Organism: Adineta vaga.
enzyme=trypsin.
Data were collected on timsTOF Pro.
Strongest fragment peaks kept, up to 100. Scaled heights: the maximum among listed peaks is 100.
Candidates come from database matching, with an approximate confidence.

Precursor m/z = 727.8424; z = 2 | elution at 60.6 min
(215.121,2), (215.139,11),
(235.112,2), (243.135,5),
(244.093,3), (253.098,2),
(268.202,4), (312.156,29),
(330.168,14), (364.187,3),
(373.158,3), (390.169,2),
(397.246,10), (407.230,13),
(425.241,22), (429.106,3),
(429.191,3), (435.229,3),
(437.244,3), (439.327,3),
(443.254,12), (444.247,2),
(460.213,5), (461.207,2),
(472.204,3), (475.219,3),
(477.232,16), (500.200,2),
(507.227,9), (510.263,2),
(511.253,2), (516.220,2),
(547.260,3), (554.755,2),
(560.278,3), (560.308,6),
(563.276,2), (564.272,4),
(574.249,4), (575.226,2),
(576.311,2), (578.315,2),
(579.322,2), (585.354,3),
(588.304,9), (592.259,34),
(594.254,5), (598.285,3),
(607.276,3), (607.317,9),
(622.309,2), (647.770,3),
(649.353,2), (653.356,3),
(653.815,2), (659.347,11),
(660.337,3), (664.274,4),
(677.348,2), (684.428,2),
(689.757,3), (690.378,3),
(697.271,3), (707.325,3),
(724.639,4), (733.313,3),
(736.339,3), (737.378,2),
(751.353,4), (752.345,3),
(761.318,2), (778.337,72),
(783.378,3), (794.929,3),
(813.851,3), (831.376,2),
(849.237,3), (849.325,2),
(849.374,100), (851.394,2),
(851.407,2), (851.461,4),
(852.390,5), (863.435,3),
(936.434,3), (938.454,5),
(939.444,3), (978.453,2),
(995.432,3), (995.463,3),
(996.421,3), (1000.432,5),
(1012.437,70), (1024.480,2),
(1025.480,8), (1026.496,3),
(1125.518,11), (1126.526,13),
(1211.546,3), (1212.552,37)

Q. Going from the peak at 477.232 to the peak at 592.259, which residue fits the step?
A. Delta = 115.027; match: aspartate (D) (residue mass 115.027).

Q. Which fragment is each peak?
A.
  477.232 y4+
  592.259 y5+
  778.337 y6+
  849.374 y7+
  1012.437 y8+
  1125.518 y9+
  1212.552 y10+
  243.135 b2+
  330.168 b3+
  443.254 b4+
  677.348 b6+
  863.435 b7+
  978.453 b8+
  574.249 y5-H2O+
  575.226 y5-NH3+
  761.318 y6-NH3+
  831.376 y7-H2O+
  554.755 y9-NH3++
  312.156 b3-H2O+
  425.241 b4-H2O+
  588.304 b5-H2O+
  659.347 b6-H2O+
  215.139 a2+
  649.353 a6+
  244.093 int. DQ
  364.187 int. SLY
  1126.526 y9+ iso1

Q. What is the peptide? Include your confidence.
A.
1. EISLYAWDQSDK (confidence 99%)